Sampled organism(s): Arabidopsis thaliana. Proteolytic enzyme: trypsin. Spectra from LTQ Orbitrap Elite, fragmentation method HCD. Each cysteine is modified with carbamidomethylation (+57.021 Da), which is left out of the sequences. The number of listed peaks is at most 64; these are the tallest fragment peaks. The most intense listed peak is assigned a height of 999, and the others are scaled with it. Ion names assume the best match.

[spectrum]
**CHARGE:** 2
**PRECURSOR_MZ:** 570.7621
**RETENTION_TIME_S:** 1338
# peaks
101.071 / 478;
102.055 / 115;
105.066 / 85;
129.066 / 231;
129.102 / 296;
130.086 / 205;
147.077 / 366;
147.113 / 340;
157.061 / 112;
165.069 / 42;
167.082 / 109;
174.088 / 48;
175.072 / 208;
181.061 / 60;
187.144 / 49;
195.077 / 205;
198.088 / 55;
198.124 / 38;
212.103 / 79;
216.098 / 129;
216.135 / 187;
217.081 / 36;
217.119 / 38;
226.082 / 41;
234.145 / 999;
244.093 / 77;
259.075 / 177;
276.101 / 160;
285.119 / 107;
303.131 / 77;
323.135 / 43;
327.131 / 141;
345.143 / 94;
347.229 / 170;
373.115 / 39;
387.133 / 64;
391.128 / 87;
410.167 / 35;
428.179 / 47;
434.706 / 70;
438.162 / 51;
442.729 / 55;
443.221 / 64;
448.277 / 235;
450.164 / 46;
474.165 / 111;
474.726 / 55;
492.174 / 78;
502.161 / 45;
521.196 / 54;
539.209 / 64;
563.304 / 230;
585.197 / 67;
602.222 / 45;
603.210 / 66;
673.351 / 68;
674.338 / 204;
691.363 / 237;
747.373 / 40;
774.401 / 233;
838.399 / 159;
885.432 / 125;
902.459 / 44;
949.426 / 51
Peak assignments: {"y1 +K": 147.113, "y2 +S": 234.145, "y3 +I": 347.229, "y4 +T": 448.277, "y5 +D": 563.304, "y6 +Q": 691.363, "y7 +M[+15.9949]": 838.399, "b2 +SS": 175.072, "b3 +Q": 303.131, "b4 +M[+15.9949]": 450.164, "y1-H2O": 129.102, "y1-NH3": 130.086, "y2-H2O": 216.135, "y2-NH3": 217.119, "y6-H2O": 673.351, "y6-NH3": 674.338, "y7-CH4SO": 774.401, "y8-CH4SO": 902.459, "y8-NH3": 949.426, "y8-H2O^2": 474.726, "b2-H2O": 157.061, "b3-H2O": 285.119, "a2": 147.077, "internal SQ-H2O": 198.088, "internal SQ": 216.098, "internal DT": 217.081, "internal QD": 244.093, "internal QM[+15.9949]": 276.101, "internal QDT-H2O": 327.131, "internal QDT": 345.143, "internal M[+15.9949]QD": 391.128, "internal M[+15.9949]QDT": 492.174, "immonium Q": 101.071}
ID: SSQM[+15.9949]QDTISK (confident)
Modifications: oxidation on M4 | Molecular formula: C44H77N13O20S | Error: -2.8 ppm | Matched intensity: 72% | Neutral mass: 1139.510 Da